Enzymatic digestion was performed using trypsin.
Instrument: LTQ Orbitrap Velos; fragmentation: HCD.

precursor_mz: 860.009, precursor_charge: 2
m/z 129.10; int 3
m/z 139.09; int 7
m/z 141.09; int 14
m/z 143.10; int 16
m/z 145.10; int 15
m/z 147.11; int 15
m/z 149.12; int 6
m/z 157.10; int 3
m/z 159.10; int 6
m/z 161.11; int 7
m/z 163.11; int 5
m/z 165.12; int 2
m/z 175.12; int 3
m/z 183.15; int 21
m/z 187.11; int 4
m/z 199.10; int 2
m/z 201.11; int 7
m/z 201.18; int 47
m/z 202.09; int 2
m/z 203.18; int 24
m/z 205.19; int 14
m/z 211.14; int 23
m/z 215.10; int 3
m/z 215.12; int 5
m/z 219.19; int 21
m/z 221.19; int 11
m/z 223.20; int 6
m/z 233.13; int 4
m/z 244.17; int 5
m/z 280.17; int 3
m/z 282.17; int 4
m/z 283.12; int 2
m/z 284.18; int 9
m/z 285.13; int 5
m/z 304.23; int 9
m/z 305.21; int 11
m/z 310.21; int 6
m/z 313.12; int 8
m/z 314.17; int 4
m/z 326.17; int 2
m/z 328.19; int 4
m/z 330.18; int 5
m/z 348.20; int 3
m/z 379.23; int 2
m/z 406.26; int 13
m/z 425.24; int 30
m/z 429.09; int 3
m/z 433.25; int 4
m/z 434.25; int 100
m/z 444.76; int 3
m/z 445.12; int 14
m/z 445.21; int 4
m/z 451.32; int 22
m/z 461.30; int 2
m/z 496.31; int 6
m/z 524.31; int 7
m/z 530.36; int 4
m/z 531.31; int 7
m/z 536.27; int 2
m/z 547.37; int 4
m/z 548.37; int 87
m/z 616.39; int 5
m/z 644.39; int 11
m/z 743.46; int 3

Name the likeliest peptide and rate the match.
[+304.2054]-EPLVDVVDPK[+304.2054], 99%

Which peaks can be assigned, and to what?
tag ion at 305.21; internal PLV at 310.21; internal VDV at 314.17; internal LVD at 328.19; a1 at 406.26; internal PLVD at 425.24; b1 at 434.25; y1 at 451.32; internal PLVDV at 524.31; y2-H2O at 530.36; b2 at 531.31; y2 at 548.37; a3 at 616.39; b3 at 644.39; b4 at 743.46

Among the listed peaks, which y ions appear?
y1 and y2.

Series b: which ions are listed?
b1, b2, b3 and b4.

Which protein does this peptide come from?
Protein arginine N-methyltransferase 1 (Prmt1, Q63009, Rattus norvegicus), residues 216 to 225; the same sequence is also encoded elsewhere (other genes: 1).

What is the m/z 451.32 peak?
At m/z 451.32 the ion is y1, which denotes the last residue (K), charge 1+.